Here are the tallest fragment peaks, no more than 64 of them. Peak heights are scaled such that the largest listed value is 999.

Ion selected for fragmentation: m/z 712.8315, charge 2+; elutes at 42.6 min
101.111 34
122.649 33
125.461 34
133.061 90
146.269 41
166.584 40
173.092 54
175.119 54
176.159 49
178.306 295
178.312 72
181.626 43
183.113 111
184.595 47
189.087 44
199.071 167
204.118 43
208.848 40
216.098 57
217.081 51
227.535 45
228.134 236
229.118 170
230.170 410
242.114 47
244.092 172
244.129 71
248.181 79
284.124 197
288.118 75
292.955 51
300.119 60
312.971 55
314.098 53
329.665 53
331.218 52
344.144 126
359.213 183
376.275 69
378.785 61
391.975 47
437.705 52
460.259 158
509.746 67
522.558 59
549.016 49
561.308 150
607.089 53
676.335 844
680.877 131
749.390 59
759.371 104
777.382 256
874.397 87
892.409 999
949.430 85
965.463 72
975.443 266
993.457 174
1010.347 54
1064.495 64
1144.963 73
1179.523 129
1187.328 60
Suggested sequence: (tmt)-ETTDTDTADQV (99%)
Share of listed intensity explained: 67% | Backbone bonds with an ion: 9 of 10 | Measured neutral mass: 1423.648 Da | Peptide ends: one end was not made by the enzyme | Order taken from the database: Q10-V11
Annotation: b(1) = 359.213, b(2) = 460.259, b(3) = 561.308, b(4) = 676.335, b(5) = 777.382, b(6) = 892.409, b(7) = 993.457, b(8) = 1064.495, b(9) = 1179.523, y(2)-H2O = 228.134, y(2)-NH3 = 229.118, y(3)-NH3 = 344.144, b(5)-H2O = 759.371, b(6)-H2O = 874.397, b(7)-H2O = 975.443, a(1) = 331.218, a(5) = 749.390, a(7) = 965.463, internal TA = 173.092, internal TD-CO = 189.087, internal TD-H2O = 199.071, internal DQ-CO = 216.098, internal TD = 217.081, internal DQ = 244.092, internal DTA = 288.118, tag ion = 230.170

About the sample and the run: organism=Mus musculus. For digestion, trypsin was used. Acquisition details: instrument Orbitrap Fusion Lumos, fragmentation HCD.